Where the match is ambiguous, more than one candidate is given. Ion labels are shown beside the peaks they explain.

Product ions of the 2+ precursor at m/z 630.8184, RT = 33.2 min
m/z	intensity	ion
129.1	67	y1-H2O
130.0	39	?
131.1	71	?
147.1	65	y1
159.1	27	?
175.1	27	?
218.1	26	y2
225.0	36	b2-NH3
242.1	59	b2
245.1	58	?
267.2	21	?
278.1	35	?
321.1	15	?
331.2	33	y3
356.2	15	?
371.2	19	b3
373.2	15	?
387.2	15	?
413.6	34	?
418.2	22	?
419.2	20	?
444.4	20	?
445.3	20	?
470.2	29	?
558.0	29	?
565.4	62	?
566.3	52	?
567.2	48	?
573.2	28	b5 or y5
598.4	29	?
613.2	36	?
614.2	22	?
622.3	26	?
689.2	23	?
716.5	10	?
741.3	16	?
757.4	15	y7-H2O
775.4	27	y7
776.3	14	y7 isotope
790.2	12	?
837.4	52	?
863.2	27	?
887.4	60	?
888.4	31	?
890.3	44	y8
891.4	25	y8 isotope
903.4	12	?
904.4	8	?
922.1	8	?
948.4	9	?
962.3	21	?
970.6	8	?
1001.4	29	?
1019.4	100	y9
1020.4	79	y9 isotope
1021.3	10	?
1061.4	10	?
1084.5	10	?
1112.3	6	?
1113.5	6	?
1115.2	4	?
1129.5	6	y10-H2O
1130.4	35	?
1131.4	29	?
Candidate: LQEDSDLELAK
Chance of being right: 99%
Molecular formula: C53H89N13O22
Precursor mass error: -1.8 ppm
Cleavages seen: 6 of 10
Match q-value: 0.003
Precursor neutral mass: 1259.622 Da
Order not shown by the fragments: L1-Q2, S5-E8

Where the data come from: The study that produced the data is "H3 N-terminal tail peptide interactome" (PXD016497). The sample originates from Xenopus laevis. Sample conditions: material: egg extract; extract: biotinylated H3.3 N-terminal tail peptide pull-down, streptavidin beads. Peptides were generated by digestion with trypsin. Instrument: Orbitrap Fusion, HCD. Low-resolution MS/MS; allow 0.5 m/z on fragment masses.